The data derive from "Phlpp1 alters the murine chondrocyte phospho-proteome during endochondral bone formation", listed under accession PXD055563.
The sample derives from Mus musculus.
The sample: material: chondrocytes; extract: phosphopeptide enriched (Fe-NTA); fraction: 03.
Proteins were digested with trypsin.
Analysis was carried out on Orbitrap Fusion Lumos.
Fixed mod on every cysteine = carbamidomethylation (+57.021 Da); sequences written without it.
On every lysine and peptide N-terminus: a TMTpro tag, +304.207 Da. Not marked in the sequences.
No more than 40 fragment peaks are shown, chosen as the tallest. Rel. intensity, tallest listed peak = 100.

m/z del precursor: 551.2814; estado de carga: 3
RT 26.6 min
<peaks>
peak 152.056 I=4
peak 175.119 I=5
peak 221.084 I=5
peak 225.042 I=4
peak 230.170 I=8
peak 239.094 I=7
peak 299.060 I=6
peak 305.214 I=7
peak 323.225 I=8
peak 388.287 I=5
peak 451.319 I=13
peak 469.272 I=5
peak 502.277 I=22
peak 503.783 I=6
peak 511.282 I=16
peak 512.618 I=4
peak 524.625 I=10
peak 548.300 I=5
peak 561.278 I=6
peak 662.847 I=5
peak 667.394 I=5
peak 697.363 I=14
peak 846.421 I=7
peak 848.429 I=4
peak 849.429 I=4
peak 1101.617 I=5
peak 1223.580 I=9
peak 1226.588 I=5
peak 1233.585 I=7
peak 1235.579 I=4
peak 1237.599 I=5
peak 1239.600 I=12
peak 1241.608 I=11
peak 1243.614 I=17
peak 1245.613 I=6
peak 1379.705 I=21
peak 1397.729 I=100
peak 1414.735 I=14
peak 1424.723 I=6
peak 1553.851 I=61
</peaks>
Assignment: QDS(ph)NRSEK [strong, 90%]
Modified residues: phosphorylation on S3
Backbone bonds with an ion: 4 of 7
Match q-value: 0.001
Protein match: Protein PRRC2C (Prrc2c, Q3TLH4)
Organism: Mus musculus
Observed mass: 1650.822 Da
Order not fixed by the main ion series: Q1-D2, N4-R5, S6-E7
Peak identities: 451.319 (y1) | 305.214 (tag ion) | 503.783 (y6-H3PO4(2+)) | 667.394 (y3) | 469.272 (y5(2+)) | 548.300 (b2)